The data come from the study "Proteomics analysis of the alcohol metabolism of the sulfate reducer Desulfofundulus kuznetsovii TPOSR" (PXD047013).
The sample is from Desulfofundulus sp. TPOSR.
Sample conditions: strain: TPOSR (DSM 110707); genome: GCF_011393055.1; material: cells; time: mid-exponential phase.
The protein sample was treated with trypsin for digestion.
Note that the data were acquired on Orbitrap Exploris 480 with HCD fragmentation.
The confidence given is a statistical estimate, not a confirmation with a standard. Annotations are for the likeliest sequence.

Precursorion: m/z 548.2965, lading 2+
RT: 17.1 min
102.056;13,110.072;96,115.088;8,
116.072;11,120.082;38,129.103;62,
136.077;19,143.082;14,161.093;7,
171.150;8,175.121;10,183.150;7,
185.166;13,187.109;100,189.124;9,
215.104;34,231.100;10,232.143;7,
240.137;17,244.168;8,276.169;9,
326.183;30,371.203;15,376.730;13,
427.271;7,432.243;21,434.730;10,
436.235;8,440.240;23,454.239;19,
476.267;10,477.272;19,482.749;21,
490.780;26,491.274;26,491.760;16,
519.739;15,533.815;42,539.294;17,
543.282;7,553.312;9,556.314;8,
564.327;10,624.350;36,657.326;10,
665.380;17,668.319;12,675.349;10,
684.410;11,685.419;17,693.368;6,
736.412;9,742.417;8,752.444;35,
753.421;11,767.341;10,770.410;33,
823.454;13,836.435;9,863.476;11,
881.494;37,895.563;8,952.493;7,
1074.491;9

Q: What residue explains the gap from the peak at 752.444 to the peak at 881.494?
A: Difference 129.050, in line with glutamate (E) (residue mass 129.043).

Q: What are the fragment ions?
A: 102.06 [imm. E], 110.07 [imm. H], 187.11 [a2], 189.12 [y2], 215.10 [b2], 326.18 [y3], 376.73 [y7++], 427.27 [KANL internal], 432.24 [y8-H2O++], 436.24 [ANLH internal], 454.24 [b8++], 482.75 [b9++], 490.78 [y9++], 539.29 [parent-H2O++], 543.28 [b5], 553.31 [y5], 624.35 [y6], 657.33 [b6], 742.42 [a7], 752.44 [y7], 770.41 [b7], 863.48 [y8-H2O], 881.49 [y8]

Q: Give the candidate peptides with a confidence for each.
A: DVEKANLHGL [99%]

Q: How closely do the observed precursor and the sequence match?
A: +5.9 ppm, based on a calculated m/z of 548.2933.

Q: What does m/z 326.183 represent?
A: m/z: 326.183 | Ion: y3 | Description: the last 3 residues (HGL), charge 1+